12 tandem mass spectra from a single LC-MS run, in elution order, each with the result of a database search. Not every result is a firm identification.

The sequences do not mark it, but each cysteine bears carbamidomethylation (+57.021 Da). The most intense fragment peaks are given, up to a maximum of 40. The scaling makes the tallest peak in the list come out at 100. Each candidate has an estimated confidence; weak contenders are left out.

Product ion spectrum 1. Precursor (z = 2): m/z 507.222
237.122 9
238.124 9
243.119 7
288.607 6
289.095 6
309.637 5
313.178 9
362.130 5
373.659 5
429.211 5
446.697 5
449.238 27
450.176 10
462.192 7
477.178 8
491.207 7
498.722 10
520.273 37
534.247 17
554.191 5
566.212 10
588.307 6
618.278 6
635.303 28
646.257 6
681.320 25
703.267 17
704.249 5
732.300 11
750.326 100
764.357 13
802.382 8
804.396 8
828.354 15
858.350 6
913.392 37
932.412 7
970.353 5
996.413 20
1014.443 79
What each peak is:
429.211 → y4-H2O+
534.247 → y5+
681.320 → y6+
764.357 → y7-CH4SO+
828.354 → y7+
Peptide call: GQM[Oxidation]FSQDGK (fairly high, 90%)
Modifications: oxidation on M3; Formula: C41H64N12O16S; From protein: Acyl-CoA thioesterase 2 (CCNA_03764, A0A0H3CDZ4); Species: Caulobacter vibrioides

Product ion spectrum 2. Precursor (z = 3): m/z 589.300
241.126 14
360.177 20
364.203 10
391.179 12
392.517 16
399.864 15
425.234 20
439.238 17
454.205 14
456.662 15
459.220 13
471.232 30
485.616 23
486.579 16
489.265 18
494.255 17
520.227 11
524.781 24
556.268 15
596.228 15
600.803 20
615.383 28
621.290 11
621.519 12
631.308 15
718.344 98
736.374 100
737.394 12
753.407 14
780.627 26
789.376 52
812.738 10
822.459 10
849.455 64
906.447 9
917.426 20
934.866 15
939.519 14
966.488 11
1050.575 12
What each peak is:
360.177 → b7-NH3++
425.234 → b8++
454.205 → b4-NH3+
459.220 → y8++
471.232 → b4+
489.265 → b9++
494.255 → y14+++
520.227 → y4+
524.781 → b10++
621.290 → y5+
718.344 → y6+
736.374 → b7+
789.376 → y7+
849.455 → b8+
917.426 → y8+
Peptide call: REANPPALQAPTETDR (fairly high, 90%)
Modifications: none; Formula: C73H120N24O27; From protein: Lipoprotein (CCNA_01445, A0A0H3C6J5); Species: Caulobacter vibrioides

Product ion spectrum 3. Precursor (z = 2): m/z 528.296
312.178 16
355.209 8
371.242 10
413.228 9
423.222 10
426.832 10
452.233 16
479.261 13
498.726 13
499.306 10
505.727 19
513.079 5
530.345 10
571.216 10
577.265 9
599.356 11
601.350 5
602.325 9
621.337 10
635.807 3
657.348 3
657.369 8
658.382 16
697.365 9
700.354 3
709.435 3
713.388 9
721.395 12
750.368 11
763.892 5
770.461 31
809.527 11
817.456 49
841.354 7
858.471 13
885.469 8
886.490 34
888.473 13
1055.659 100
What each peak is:
371.242 → y3+
499.306 → y4+
657.369 → y6+
770.461 → y7+
885.469 → y8+
Peptide call: AVDIGTQPVR (fairly high, 90%)
Modifications: none; Formula: C45H78N14O15; From protein: Uncharacterized protein (CCNA_03889, A0A0H3ICS0); Species: Caulobacter vibrioides

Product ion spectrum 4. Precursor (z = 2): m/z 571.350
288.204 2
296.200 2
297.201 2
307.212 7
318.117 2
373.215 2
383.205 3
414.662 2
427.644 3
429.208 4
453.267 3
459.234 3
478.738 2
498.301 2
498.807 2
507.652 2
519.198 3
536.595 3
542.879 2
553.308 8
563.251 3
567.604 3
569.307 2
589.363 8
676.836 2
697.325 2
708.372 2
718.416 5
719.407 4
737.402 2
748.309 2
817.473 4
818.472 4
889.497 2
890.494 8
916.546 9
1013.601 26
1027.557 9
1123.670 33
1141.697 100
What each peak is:
288.204 → y2+
296.200 → int(PVV)
307.212 → b3-H2O+
498.301 → y9-H2O++
498.807 → y9-H2O++ 13C
589.363 → y5+
718.416 → y6+
817.473 → y7+
818.472 → y7+ 13C
916.546 → y8+
1013.601 → y9+
1141.697 → precursor+
Peptide call: KPVVETTVLR (high, 99%)
Modifications: none; Formula: C51H92N14O15; From protein: Metal-dependent hydrolase (CCNA_02012, A0A0H3C8R5); Species: Caulobacter vibrioides

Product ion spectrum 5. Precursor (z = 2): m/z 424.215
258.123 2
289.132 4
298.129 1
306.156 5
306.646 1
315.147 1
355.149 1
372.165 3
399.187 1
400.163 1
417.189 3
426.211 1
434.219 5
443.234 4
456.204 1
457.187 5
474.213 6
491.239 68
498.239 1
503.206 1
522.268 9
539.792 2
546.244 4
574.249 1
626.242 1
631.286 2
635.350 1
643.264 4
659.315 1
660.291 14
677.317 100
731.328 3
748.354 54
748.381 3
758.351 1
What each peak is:
258.123 → int(AW)
289.132 → y2-NH3+
306.156 → y2+
315.147 → int(AWG)
372.165 → int(WGQ)
417.189 → y3-NH3+
434.219 → y3+
474.213 → y4-NH3+
491.239 → y4+
503.206 → int(WGQM)
660.291 → y5-NH3+
677.317 → y5+
731.328 → y6-NH3+
748.354 → y6+
Peptide call: VAWGQMR (high, 99%)
Modifications: none; Formula: C37H58N12O9S; From protein: Multicopper oxidase PcoA (CCNA_01015, A0A0H3C598); Species: Caulobacter vibrioides

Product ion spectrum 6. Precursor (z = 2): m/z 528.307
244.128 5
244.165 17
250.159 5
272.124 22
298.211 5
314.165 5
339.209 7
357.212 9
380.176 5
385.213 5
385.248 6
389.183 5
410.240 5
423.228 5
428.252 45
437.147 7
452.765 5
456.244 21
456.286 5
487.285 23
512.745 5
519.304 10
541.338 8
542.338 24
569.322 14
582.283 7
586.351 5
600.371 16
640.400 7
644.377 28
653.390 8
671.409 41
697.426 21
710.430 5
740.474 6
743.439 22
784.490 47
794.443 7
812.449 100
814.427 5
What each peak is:
244.165 → y2+
357.212 → int(KDL)
428.252 → a5+
456.244 → b5+
519.304 → precursor-H2O++
600.371 → y5+
653.390 → y6-H2O+
671.409 → y6+
794.443 → b8-H2O+
812.449 → b8+
Peptide call: TSPVAKDLPK (low, 40%); alternatively TSPVAKDPLK (very low, 35%)
Two adjacent residues could be the other way round.

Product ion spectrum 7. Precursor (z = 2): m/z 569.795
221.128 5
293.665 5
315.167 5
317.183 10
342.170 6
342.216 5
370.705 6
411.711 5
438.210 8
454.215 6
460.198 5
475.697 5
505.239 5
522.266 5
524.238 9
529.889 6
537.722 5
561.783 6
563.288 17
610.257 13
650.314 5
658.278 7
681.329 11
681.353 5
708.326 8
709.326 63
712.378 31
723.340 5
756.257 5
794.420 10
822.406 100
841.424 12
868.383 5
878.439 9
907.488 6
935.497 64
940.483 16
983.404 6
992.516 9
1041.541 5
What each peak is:
317.183 → y3+
411.711 → b9++
438.210 → b5+
610.257 → b7+
681.329 → a8+
709.326 → b8+
794.420 → a9+
822.406 → b9+
935.497 → b10+
992.516 → b11+
Peptide call: HVGGSGDVIIGQ (high, 99%)
Modifications: none; Formula: C48H79N15O17; From protein: Putative auto-transporter adhesin head GIN domain-containing protein (CCNA_01303, A0A0H3C707); Species: Caulobacter vibrioides

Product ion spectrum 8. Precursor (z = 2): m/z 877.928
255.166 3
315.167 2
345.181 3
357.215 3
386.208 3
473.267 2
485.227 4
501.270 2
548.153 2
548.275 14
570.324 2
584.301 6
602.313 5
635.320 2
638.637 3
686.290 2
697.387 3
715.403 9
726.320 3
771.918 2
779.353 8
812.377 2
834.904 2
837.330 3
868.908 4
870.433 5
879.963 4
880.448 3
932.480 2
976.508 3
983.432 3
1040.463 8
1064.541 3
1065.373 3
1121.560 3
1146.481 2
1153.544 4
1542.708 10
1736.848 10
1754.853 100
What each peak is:
357.215 → b4+
501.270 → b6+
548.275 → y6+
584.301 → b7-H2O+
602.313 → b7+
697.387 → b8-H2O+
715.403 → b8+
779.353 → y9+
976.508 → b11+
983.432 → y11+
1040.463 → y12+
1153.544 → y13+
1542.708 → y18+
1754.853 → precursor+
Peptide call: VLGSSGTLGGFSGSGGGETK (fairly high, 90%)
Modifications: none; Formula: C73H119N21O29; From protein: methylated-DNA--[protein]-cysteine S-methyltransferase (CCNA_00696, A0A0H3C4E5); Species: Caulobacter vibrioides

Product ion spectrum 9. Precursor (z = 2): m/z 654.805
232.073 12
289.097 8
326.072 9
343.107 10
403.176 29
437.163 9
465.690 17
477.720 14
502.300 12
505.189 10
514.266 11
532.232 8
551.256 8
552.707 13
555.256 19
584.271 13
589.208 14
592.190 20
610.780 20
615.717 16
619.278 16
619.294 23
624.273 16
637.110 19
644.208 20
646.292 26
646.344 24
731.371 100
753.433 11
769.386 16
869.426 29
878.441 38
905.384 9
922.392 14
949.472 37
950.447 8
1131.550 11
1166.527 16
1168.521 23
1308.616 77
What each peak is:
289.097 → int(AGC)
502.300 → y4+
555.256 → y9++
610.780 → y11-NH3++
619.278 → y11++
646.292 → precursor-NH3++
731.371 → y6+
878.441 → y7+
949.472 → y8+
1166.527 → y10+
Peptide call: AAGCAFNDIVDR (high, 99%)
Modifications: only the fixed ones; Formula: C54H85N17O19S; From protein: 4-hydroxybenzoate octaprenyltransferase (ubiA, A0A0H3CBU3); Species: Caulobacter vibrioides

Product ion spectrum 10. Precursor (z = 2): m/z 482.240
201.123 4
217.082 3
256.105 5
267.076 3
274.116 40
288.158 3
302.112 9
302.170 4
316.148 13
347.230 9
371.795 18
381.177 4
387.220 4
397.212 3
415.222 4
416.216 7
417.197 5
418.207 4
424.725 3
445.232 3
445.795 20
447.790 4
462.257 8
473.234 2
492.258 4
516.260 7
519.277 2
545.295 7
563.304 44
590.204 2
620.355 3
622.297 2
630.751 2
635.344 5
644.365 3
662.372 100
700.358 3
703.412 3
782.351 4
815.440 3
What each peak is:
201.123 → int(VT)
217.082 → int(TD)
274.116 → a2+
302.112 → b2+
316.148 → int(VTD)
347.230 → y3+
415.222 → int(VTDV)
416.216 → y7-NH3++
417.197 → int(TDVT)
424.725 → y7++
445.232 → y4-NH3+
462.257 → y4+
473.234 → precursor-H2O++
545.295 → y5-H2O+
563.304 → y5+
644.365 → y6-H2O+
662.372 → y6+
Peptide call: DWVTDVTK (high, 99%)
Modifications: none; Formula: C43H66N10O15; From protein: phosphoserine transaminase (CCNA_03323, A0A0H3CCZ2); Species: Caulobacter vibrioides

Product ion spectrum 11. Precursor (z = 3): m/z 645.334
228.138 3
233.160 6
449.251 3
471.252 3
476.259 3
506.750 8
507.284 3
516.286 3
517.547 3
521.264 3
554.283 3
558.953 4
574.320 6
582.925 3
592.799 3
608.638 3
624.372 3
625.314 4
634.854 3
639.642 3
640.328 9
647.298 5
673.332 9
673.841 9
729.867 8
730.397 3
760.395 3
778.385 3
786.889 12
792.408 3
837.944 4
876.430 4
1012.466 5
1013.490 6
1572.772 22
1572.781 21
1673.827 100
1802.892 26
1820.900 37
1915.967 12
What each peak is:
476.259 → b4+
506.750 → y9++
554.283 → y10-H2O++
574.320 → y6+
673.332 → y12++
729.867 → y13++
760.395 → y7+
778.385 → y14-NH3++
786.889 → y14++
792.408 → b7-NH3+
1012.466 → y9+
1572.781 → y14+
1673.827 → y15+
1802.892 → y16-H2O+
1820.900 → y16+
Peptide call: IFTNLYGLHDWGLEGAK (high, 99%)
Modifications: none; Formula: C91H132N22O25; From protein: NADH-quinone oxidoreductase subunit F (nuoF, A0A0H3C9B9); Species: Caulobacter vibrioides

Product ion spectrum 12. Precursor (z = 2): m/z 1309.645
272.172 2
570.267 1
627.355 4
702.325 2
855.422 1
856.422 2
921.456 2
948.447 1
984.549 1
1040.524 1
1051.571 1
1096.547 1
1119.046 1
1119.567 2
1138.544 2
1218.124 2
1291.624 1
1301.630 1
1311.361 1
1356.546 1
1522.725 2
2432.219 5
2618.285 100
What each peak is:
272.172 → y2+
627.355 → y5+
855.422 → b9+
921.456 → y7+
1096.547 → b12+
1522.725 → y13+
2432.219 → y23+
2618.285 → precursor+
Peptide call: DAPVGTNTVGAISAINDTYMNLQPR (fairly high, 90%)
Modifications: none; Formula: C111H180N32O39S; From protein: TonB-dependent outer membrane receptor (CCNA_01034, A0A0H3C8G9); Species: Caulobacter vibrioides

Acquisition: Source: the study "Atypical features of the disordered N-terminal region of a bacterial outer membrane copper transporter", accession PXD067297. Material from Caulobacter vibrioides NA1000 was analysed. Sample details: strain: NA1000; medium: PYE. The sample was digested using trypsin. MS/MS acquired on timsTOF Pro.